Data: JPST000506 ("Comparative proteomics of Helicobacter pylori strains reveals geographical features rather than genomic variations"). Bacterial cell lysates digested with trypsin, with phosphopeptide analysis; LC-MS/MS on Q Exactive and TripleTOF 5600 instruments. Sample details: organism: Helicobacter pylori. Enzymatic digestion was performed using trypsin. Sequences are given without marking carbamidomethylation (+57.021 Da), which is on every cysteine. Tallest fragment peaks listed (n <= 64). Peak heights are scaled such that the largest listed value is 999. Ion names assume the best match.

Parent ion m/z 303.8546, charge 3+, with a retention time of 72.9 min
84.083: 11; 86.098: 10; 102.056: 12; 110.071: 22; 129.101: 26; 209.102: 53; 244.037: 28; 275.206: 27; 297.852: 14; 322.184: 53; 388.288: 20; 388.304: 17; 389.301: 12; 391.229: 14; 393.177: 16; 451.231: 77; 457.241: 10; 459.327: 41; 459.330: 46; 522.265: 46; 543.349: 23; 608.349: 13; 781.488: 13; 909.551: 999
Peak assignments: 275.206 y_2; 388.288 y_3; 459.330 y_4; 209.102 b_2; 322.184 b_3; 451.231 b_4; 522.265 b_5; 129.101 y_1-18; 297.852 precursor-18^3+; 909.551 precursor; 86.098 L/I immonium; 110.071 H immonium
Proposed peptide: HALEALKK
Confidence: very strong
Modifications: none; Calculated mass: 908.5444 Da; Precursor mass error: -2.6 ppm; Bond coverage: 5 of 7; Order not fixed by the main ion series: H1-A2